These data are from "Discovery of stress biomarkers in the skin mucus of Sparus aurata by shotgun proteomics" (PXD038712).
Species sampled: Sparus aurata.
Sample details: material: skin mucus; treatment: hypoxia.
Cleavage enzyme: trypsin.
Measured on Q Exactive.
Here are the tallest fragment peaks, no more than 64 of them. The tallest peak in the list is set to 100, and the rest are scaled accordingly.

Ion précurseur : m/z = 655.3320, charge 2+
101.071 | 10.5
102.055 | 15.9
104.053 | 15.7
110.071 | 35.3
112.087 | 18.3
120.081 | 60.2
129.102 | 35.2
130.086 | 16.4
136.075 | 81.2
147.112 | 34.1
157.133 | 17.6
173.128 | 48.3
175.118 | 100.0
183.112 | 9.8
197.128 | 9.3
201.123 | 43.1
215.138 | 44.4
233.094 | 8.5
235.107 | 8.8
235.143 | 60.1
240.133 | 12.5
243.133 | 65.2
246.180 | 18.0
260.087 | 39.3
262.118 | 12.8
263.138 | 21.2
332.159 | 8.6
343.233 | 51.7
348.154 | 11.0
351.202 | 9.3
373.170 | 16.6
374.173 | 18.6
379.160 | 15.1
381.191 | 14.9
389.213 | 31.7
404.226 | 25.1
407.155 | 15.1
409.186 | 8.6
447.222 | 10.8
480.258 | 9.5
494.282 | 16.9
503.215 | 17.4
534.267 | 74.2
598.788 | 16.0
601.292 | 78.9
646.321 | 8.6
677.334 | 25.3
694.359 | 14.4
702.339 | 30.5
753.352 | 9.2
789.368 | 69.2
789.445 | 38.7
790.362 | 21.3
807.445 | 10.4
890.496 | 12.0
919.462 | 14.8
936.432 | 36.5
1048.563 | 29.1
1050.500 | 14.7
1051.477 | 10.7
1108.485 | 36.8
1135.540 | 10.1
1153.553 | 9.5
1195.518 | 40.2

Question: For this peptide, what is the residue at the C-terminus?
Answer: That is arginine (R).

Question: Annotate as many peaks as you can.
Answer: 175.118 = y1, 494.282 = y3, 694.359 = y5, 807.445 = y6, 404.226 = y6^2, 534.267 = y8^2, 598.788 = y9^2, 243.133 = b2, 374.173 = b3, 503.215 = b4, 1135.540 = b9, 677.334 = y5-17, 919.462 = y7-17, 1050.500 = y8-17, 215.138 = a2, 646.321 = precursor-18^2, 102.055 = immonium E, 104.053 = immonium M, 112.087 = immonium R-17, 136.075 = immonium Y

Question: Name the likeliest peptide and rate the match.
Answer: LEMEIAEYRR
Conf.: near certain
Other candidates: none found